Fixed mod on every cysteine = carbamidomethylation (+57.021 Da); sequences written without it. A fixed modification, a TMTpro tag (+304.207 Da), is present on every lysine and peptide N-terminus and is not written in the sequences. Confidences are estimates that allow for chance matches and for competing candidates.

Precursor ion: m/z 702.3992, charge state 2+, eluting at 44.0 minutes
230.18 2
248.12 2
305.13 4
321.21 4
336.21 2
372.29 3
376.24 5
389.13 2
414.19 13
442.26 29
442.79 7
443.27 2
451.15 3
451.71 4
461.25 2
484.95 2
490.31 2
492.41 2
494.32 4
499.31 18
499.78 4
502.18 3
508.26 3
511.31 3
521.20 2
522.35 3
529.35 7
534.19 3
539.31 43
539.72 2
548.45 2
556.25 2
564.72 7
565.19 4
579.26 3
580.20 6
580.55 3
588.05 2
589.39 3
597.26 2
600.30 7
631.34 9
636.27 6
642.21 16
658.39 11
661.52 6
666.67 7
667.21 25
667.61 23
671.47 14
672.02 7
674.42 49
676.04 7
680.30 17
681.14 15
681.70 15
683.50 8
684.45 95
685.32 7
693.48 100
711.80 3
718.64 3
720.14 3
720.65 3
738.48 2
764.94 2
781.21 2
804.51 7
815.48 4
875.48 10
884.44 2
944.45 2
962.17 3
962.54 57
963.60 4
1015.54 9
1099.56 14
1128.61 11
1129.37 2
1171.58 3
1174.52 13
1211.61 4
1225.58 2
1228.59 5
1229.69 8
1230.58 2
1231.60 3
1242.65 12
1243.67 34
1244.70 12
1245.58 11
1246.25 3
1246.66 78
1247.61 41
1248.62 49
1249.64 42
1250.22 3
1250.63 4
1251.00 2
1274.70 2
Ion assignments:
389.13 → y3+
589.39 → y5+
804.51 → y7+
875.48 → y8+
962.54 → y9+
442.26 → b1+
529.35 → b2+
600.30 → b3+
815.48 → b5+
1015.54 → b7+
1128.61 → b8+
1229.69 → b9+
372.29 → y3-NH3+
944.45 → y9-H2O+
511.31 → b2-H2O+
683.50 → b4-H2O+
884.44 → b6-H2O+
1211.61 → b9-H2O+
414.19 → a1+
693.48 → prec-H2O++
963.60 → y9+ isotope
1230.58 → b9+ isotope
Leading candidate: HSATNSLLTR, 0.99
Modified residues: only the fixed ones; Chemical formula: C53[13C]7H103N17[15N]2O19; Precursor mass error: -1.0 ppm; Explained intensity: 26%; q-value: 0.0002; From protein: UvrABC system protein B (uvrB, A0ABY3WVB4); Protein positions: 133-142; Taxon: Streptomyces formicae; Observed mass: 1402.784 Da

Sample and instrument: Sample species: Streptomyces formicae. Sample details: material: whole-cell biomass; medium: SFM agar; time: 5 days growth. enzyme=trypsin. Instrument: Orbitrap Eclipse (fragmentation by CID). The fragment scans are low resolution (about ±0.5 m/z).